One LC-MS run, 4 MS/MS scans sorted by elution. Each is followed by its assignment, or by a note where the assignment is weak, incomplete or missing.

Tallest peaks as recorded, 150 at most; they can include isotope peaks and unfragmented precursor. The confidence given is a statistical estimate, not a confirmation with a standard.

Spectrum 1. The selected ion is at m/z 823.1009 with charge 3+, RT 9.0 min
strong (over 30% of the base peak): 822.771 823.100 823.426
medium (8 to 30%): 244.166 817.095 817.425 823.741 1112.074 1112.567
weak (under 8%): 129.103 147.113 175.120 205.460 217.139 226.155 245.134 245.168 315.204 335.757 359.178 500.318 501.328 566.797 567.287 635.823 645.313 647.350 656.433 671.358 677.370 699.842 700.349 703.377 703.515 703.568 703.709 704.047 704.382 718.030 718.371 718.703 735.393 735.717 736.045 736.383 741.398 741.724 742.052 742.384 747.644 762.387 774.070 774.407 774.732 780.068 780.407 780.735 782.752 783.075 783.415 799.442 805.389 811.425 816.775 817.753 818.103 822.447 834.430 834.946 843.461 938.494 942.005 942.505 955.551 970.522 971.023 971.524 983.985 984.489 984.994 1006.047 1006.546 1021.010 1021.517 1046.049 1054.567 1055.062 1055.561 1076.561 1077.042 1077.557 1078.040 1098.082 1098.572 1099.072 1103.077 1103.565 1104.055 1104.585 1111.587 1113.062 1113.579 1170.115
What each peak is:
| m/z | ion |
|---|---|
| 175.120 | y1 |
| 656.433 | y6 |
| 955.551 | y9 |
| 942.005 | y17++ |
| 970.522 | y18++ |
| 1006.047 | y19++ |
| 1054.567 | y20++ |
| 703.377 | y20+++ |
| 1111.587 | y21++ |
| 741.398 | y21+++ |
| 245.134 | b2 |
| 359.178 | b3 |
| 1046.049 | y20-NH3++ |
| 1103.077 | y21-NH3++ |
| 217.139 | a2 |
| 816.775 | precursor-H2O+++ |
| 817.095 | precursor-NH3+++ |
| 822.771 | precursor+++ |
| 703.709 | y20+++ 13C |
| 704.047 | y20+++ 13C2 |
| 704.382 | y20+++ 13C3 |
| 817.425 | precursor-NH3+++ 13C |
| 817.753 | precursor-NH3+++ 13C2 |
| 823.100 | precursor+++ 13C |
| 942.505 | y17++ 13C |
| 971.023 | y18++ 13C |
| 971.524 | y18++ 13C2 |
| 1006.546 | y19++ 13C |
| 1055.062 | y20++ 13C |
| 1055.561 | y20++ 13C2 |
Proposed peptide: MINPAGPTHGHEIRPSDGKAPKR as its M+1 isotope (highly likely)
Taxon: Methanococcus maripaludis

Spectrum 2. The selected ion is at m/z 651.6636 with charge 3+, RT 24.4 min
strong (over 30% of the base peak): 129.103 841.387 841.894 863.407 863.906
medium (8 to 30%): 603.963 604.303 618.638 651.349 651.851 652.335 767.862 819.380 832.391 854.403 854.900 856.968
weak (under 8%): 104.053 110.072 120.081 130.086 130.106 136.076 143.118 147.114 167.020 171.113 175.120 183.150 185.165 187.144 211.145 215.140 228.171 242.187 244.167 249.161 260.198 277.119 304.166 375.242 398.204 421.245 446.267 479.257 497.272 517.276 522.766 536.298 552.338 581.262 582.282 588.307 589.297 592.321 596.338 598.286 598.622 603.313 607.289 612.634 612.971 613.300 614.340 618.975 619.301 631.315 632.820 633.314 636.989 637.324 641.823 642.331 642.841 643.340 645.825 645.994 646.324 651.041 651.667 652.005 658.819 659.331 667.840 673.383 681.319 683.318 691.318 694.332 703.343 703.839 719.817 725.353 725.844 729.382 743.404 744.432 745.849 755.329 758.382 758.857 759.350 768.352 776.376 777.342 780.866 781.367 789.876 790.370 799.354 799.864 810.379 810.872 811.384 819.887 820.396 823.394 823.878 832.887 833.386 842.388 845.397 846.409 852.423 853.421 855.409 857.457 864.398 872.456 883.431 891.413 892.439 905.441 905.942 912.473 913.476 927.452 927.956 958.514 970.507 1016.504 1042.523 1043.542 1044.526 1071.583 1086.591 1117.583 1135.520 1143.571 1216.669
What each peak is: no assignments
Proposed peptide: no confident match

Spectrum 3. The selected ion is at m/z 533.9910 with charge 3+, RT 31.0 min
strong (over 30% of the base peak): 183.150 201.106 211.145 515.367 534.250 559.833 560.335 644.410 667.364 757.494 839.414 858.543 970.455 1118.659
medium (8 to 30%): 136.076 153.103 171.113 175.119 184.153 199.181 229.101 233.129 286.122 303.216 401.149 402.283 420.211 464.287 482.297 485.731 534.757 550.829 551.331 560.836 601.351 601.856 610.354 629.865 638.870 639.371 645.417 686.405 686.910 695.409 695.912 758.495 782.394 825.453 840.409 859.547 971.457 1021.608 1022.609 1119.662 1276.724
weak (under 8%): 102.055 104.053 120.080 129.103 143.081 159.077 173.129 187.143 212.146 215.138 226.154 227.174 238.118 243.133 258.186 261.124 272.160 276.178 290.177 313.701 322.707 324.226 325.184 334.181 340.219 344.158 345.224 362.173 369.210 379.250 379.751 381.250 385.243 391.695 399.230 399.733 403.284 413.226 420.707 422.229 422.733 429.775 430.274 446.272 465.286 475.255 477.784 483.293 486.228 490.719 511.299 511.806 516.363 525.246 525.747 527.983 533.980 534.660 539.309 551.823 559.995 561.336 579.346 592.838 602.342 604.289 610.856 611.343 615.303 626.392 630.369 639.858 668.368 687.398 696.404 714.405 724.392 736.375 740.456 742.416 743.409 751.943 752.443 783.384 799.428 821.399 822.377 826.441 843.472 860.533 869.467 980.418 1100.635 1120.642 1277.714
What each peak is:
| m/z | ion |
|---|---|
| 175.119 | y1 |
| 303.216 | y2 |
| 402.283 | y3 |
| 515.367 | y4 |
| 258.186 | y4++ |
| 644.410 | y5 |
| 322.707 | y5++ |
| 757.494 | y6 |
| 379.250 | y6++ |
| 858.543 | y7 |
| 429.775 | y7++ |
| 1021.608 | y8 |
| 511.299 | y8++ |
| 1118.659 | y9 |
| 559.833 | y9++ |
| 610.354 | y10++ |
| 1276.724 | y11 |
| 638.870 | y11++ |
| 695.409 | y12++ |
| 751.943 | y13++ |
| 211.145 | b2 |
| 324.226 | b3 |
| 381.250 | b4 |
| 482.297 | b5 |
| 579.346 | b6 |
| 742.416 | b7 |
| 843.472 | b8 |
| 626.392 | y5-H2O |
| 313.701 | y5-H2O++ |
| 1100.635 | y9-H2O |
| 550.829 | y9-H2O++ |
| 601.351 | y10-H2O++ |
| 629.865 | y11-H2O++ |
| 686.405 | y12-H2O++ |
| 464.287 | b5-H2O |
| 825.453 | b8-H2O |
| 183.150 | a2 |
| 527.983 | precursor-H2O+++ |
| 159.077 | GT internal |
| 171.113 | IG internal |
| 187.143 | TL-CO internal |
| 199.181 | II-CO internal |
| 215.138 | TL internal |
| 227.174 | II internal |
| 233.129 | PY-CO internal |
| 243.133 | LE internal |
| 261.124 | PY internal |
| 272.160 | IGT internal |
| 344.158 | TPY-H2O internal |
| 362.173 | TPY internal |
| 385.243 | IIGT internal |
| 475.255 | PYTL internal |
| 102.055 | Imm-E |
| 136.076 | Imm-Y |
| 184.153 | a2 13C |
| 212.146 | b2 13C |
| 379.751 | y6++ 13C |
| 403.284 | y3 13C |
| 430.274 | y7++ 13C |
| 551.331 | y9-H2O++ 13C |
| 560.335 | y9++ 13C |
| 560.836 | y9++ 13C2 |
| 561.336 | y9++ 13C3 |
| 601.856 | y10-H2O++ 13C |
| 610.856 | y10++ 13C |
| 630.369 | y11-H2O++ 13C |
| 639.371 | y11++ 13C |
| 645.417 | y5 13C |
| 686.910 | y12-H2O++ 13C |
| 695.912 | y12++ 13C |
| 752.443 | y13++ 13C |
| 758.495 | y6 13C |
| 859.547 | y7 13C |
| 1022.609 | y8 13C |
| 1119.662 | y9 13C |
Proposed peptide: PIIGTPYTLELVKR (almost certain)
Taxon: Methanococcus maripaludis

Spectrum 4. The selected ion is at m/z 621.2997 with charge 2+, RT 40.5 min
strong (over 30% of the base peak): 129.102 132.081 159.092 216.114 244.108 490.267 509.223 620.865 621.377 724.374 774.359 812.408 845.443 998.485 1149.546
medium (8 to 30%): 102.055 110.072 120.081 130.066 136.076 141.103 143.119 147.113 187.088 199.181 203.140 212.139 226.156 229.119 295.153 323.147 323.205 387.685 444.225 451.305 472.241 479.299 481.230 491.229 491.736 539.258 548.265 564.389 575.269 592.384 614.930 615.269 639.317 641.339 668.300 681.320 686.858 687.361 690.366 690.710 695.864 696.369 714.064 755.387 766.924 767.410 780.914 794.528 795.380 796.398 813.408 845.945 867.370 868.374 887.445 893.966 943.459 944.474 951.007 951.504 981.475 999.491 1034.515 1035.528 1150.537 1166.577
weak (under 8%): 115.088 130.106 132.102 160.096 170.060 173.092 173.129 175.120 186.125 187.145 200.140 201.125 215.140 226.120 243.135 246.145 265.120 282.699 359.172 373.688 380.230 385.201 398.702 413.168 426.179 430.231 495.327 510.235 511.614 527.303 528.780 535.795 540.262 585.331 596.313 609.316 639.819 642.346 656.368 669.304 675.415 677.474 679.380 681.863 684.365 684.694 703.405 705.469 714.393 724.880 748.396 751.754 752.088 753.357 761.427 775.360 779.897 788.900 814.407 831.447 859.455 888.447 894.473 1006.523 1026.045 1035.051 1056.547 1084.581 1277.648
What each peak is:
| m/z | ion |
|---|---|
| 132.102 | y1 |
| 246.145 | y2 |
| 490.267 | y4 |
| 755.387 | y7 |
| 812.408 | y8 |
| 998.485 | y9 |
| 244.108 | b2 |
| 615.269 | b6 |
| 229.119 | y2-NH3 |
| 795.380 | y8-NH3 |
| 491.229 | y9-NH3++ |
| 216.114 | a2 |
| 323.147 | GGAH internal |
| 359.172 | PFN internal |
| 110.072 | Imm-H |
| 120.081 | Imm-F |
| 159.092 | Imm-W |
| 160.096 | Imm-W 13C |
| 813.408 | y8 13C |
| 814.407 | y8 13C2 |
| 999.491 | y9 13C |
Proposed peptide: GWWGGAHPFNL (almost certain)
Taxon: Methanococcus maripaludis

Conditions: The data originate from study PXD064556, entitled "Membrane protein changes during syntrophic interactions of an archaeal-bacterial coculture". The study's record names Nitratidesulfovibrio vulgaris str. Hildenborough and Methanococcus maripaludis S2. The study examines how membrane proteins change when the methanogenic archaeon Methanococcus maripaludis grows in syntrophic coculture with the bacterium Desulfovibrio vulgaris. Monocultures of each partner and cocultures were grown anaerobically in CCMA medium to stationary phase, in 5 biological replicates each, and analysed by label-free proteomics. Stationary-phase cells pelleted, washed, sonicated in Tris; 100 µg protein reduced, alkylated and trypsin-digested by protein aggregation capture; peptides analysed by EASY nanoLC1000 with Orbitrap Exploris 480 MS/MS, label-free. Conditions of this sample: treatment: monoculture; material: whole cells; medium: CCMA medium, anaerobic, 37 °C; time: stationary phase. The proteins underwent trypsin digestion. Run on Orbitrap Exploris 480, fragmented with HCD.